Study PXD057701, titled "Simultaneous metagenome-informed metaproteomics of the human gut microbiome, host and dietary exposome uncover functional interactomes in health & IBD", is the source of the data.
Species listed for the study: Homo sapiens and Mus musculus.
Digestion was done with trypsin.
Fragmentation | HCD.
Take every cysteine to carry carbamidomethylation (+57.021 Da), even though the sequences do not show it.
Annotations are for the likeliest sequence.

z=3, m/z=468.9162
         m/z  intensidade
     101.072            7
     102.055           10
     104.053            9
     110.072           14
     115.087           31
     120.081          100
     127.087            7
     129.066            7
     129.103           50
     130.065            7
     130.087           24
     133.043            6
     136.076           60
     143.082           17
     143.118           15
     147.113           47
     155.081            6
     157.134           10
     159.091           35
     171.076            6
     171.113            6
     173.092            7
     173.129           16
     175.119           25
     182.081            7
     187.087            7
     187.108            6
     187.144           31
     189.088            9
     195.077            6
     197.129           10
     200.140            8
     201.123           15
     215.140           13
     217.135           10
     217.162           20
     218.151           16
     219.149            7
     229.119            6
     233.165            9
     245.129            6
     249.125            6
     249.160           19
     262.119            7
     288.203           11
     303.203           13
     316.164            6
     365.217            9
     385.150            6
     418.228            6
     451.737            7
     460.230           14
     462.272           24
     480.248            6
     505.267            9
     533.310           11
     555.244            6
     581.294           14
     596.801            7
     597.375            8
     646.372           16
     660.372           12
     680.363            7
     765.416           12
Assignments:
147.11 y1 +K
303.20 y3 +GV
418.23 y4 +D
505.27 y5 +S
765.42 y7 +FI
451.74 y8++ +H
143.08 b2 +AA
129.10 y1-H2O
130.09 y1-NH3
115.09 a2
110.07 immonium H
120.08 immonium F
Matches:
1) AAVFNHFISDGVK | 0.99
Elemental formula: C65H97N17O18 | Precursor mass error: +5.0 ppm | Intensity explained: 35% | Bonds covered: 7 of 12 | Protein match: Complement C3 (C3, P01027) | Protein positions: 914-926 | Order not fixed by the main ion series: V3-N5, F7-I8, G11-V12